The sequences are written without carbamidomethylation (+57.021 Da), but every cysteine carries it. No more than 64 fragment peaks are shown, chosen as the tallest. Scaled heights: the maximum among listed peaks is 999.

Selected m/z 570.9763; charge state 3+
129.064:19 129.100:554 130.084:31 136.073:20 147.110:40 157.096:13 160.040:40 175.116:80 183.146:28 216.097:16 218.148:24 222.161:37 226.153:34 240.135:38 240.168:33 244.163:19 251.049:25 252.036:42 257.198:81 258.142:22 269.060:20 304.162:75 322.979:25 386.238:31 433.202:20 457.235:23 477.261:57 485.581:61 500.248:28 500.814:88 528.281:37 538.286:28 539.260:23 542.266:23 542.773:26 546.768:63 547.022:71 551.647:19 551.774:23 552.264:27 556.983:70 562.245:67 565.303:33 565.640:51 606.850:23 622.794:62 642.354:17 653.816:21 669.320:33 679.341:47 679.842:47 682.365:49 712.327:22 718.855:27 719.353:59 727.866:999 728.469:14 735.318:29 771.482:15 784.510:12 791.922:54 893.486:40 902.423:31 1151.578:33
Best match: KKPLGERPKDEEER
Conf.: confident
Theoretical neutral mass: 1709.9060 Da | Error: +0.6 ppm | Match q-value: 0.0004 | Source protein: La-related protein 7 (Larp7, Q05CL8) | Residues: 106-119 | Organism: Mus musculus | Precursor neutral mass: 1709.907 Da | Stretches of unproven order: G5-R7, P8-D10
What each peak is:
129.064 19 ?
129.100 554 b2++
130.084 31 ?
136.073 20 ?
147.110 40 ?
157.096 13 ?
160.040 40 ?
175.116 80 y1+
183.146 28 ?
216.097 16 ?
218.148 24 ?
222.161 37 ?
226.153 34 ?
240.135 38 ?
240.168 33 b2-NH3+
244.163 19 ?
251.049 25 ?
252.036 42 ?
257.198 81 b2+
258.142 22 ?
269.060 20 ?
304.162 75 y2+
322.979 25 ?
386.238 31 ?
433.202 20 y3+
457.235 23 ?
477.261 57 ?
485.581 61 y12+++
500.248 28 ?
500.814 88 ?
528.281 37 y13+++
538.286 28 ?
539.260 23 ?
542.266 23 ?
542.773 26 ?
546.768 63 ?
547.022 71 ?
551.647 19 ?
551.774 23 ?
552.264 27 ?
556.983 70 ?
562.245 67 y4+
565.303 33 precursor-NH3+++
565.640 51 precursor-NH3+++ isotope
606.850 23 ?
622.794 62 y10++
642.354 17 ?
653.816 21 ?
669.320 33 ?
679.341 47 y11++
679.842 47 y11++ isotope
682.365 49 ?
712.327 22 ?
718.855 27 y12-H2O++
719.353 59 y12-NH3++
727.866 999 y12++
728.469 14 ?
735.318 29 ?
771.482 15 ?
784.510 12 ?
791.922 54 y13++
893.486 40 ?
902.423 31 y7+
1151.578 33 ?

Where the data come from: The sample was prepared from Mus musculus. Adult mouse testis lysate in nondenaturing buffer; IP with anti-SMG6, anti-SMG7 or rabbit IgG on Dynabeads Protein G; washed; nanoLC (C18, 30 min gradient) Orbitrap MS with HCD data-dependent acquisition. Protease for the digest: trypsin. Precursors were fragmented using HCD; instrument: LTQ Orbitrap Elite.